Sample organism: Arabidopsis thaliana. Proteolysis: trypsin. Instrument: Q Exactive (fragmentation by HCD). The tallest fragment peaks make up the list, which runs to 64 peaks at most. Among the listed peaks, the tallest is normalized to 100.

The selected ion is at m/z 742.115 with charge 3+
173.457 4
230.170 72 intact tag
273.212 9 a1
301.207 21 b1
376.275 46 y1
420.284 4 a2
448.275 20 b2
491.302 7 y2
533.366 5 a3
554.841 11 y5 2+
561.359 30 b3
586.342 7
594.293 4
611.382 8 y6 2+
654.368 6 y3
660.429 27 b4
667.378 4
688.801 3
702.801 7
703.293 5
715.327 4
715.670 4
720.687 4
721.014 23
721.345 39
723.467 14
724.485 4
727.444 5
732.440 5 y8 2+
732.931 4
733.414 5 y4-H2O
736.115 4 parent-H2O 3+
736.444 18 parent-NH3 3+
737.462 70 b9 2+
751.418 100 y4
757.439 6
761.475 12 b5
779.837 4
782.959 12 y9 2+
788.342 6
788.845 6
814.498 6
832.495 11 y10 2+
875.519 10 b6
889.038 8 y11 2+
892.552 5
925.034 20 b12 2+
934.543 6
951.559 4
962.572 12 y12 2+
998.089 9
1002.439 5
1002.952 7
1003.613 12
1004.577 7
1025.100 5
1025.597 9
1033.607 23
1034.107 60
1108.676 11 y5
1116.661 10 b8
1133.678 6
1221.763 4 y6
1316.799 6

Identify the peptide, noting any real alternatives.
[TMT6plex]-AFLVTNQLK[TMT6plex]PYDK[TMT6plex] [very strong, 99%]

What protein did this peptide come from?
Zeta-carotene desaturase, chloroplastic/chromoplastic (ZDS1, Q38893), residues 167 to 179 (shared; other genes: 1).

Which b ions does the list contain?
b1, b2, b3, b4, b5, b6, b8, b9 and b12.

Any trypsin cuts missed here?
No.

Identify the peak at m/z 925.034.
Ion b12 2+ is the peak at m/z 925.034: the first 12 residues (AFLVTNQLKPYD), charge 2+.